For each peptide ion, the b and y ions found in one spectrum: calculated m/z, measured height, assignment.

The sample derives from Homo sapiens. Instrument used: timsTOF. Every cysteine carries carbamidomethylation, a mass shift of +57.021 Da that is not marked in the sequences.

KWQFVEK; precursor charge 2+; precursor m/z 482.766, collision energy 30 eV
276.155 469 y2
315.182 310 b2
375.224 282 y3
443.240 587 b3
522.292 356 y4
590.309 999 b4
650.351 903 y5
689.377 107 b5
818.420 299 b6
836.430 198 y6

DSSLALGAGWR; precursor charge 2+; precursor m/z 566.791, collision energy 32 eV
474.219 443 b5
489.257 295 y4
546.278 931 y5
659.362 545 y6
730.399 704 y7
843.484 999 y8
930.516 431 y9

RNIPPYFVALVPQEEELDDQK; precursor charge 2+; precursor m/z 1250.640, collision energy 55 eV
271.151 583 b2
481.288 343 b4
505.225 999 y4
618.309 406 y5
741.404 427 b6
1005.437 323 y8
1133.496 552 y9
1171.662 531 b10
1230.548 614 y10
1270.731 593 b11
1513.738 416 y13

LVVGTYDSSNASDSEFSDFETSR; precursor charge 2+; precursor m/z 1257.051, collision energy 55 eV
363.199 539 y3
470.297 986 b5
492.241 644 y4
633.361 697 b6
639.310 815 y5
748.388 473 b7
754.337 999 y6
841.369 697 y7
988.437 421 y8
1036.495 789 b10
1204.512 329 y10

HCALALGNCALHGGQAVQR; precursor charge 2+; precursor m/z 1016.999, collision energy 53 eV
473.283 409 y4
482.218 999 b4
666.339 614 b6
715.385 470 y7
837.404 951 b8

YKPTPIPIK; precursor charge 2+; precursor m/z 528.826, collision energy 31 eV
260.197 562 y2
292.166 581 b2
357.250 379 y3
470.334 215 y4
567.386 699 y5
668.434 113 y6
700.403 211 b6
765.487 999 y7
893.582 152 y8
910.540 35 b8

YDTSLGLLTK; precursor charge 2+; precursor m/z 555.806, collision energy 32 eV
474.329 670 y4
531.350 723 y5
644.434 96 y6
731.466 893 y7
832.514 999 y8
947.541 701 y9
964.499 191 b9

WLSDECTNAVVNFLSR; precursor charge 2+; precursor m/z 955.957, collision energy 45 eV
262.151 352 y2
300.171 260 b2
375.235 238 y3
387.203 46 b3
502.230 242 b4
522.303 487 y4
631.272 391 b5
636.346 722 y5
735.415 999 y6
791.303 412 b6
834.483 281 y7
892.351 256 b7
905.520 348 y8
1006.393 192 b8
1019.563 164 y9
1077.431 132 b9
1120.611 348 y10
1176.499 260 b10
1275.567 114 b11
1280.642 75 y11
1389.610 100 b12
1409.684 220 y12
1524.711 110 y13
1536.679 164 b13
1611.743 164 y14
1649.763 220 b14

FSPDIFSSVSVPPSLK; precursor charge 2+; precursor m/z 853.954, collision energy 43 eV
347.229 157 y3
444.282 151 y4
447.187 194 b4
541.334 999 y5
560.271 336 b5
640.403 179 y6
727.435 225 y7
794.372 83 b7
826.503 191 y8
881.404 62 b8
913.535 173 y9
980.472 207 b9
1000.567 280 y10
1147.636 55 y11
1166.573 244 b11

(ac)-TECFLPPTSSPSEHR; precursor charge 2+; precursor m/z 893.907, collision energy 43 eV
433.139 999 b3
580.207 484 b4
625.305 680 y5
900.417 638 y8
997.470 447 y9
1094.522 355 y10
1259.561 386 b11